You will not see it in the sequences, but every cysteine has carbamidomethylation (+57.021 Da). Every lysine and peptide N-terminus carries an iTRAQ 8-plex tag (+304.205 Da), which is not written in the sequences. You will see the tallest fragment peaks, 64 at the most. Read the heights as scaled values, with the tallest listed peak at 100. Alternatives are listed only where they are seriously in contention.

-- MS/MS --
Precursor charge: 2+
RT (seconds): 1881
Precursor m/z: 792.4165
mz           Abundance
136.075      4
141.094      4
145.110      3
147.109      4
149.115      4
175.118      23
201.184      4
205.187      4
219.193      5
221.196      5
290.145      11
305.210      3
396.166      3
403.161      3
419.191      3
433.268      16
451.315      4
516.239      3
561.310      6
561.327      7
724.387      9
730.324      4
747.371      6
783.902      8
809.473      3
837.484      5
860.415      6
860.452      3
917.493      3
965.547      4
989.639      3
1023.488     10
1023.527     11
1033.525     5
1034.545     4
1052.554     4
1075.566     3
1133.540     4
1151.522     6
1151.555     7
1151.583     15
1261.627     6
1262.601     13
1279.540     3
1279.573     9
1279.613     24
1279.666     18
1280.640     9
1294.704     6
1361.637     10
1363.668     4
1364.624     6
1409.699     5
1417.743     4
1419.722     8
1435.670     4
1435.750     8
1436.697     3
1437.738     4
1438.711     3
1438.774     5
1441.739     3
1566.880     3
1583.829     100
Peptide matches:
1) QQYLQSIEDR (prob. 99%)
Modifications: only the fixed ones
Calculated monoisotopic mass: 1582.8258 Da
Intensity explained: 50%
Bond coverage: 9 of 9
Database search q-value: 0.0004
Protein match: Succinate dehydrogenase [ubiquinone] iron-sulfur subunit, mitochondrial (SDHB, A0ABI7ZAK4)
Position in protein: 169-178
Protein's organism: Felis catus
Order not shown by the fragments: none
Fragment matches:
- 136.075: immonium Y
- 175.118: y1
- 290.145: y2
- 305.210: whole tag
- 419.191: y3
- 433.268: b1
- 561.327: b2
- 724.387: b3
- 730.324: y6-NH3
- 747.371: y6
- 783.902: precursor-NH3++
- 837.484: b4
- 860.452: y7
- 965.547: b5
- 1023.527: y8
- 1034.545: b6-H2O
- 1052.554: b6
- 1133.540: y9-H2O
- 1151.555: y9
- 1294.704: b8
- 1409.699: b9
- 1583.829: precursor

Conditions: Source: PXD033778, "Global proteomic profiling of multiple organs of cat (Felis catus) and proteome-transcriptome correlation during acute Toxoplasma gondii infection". The sample material stems from Felis catus. The sample: time: 7 days post-infection. Peptides were generated by digestion with trypsin. Instrument of acquisition: TripleTOF 5600.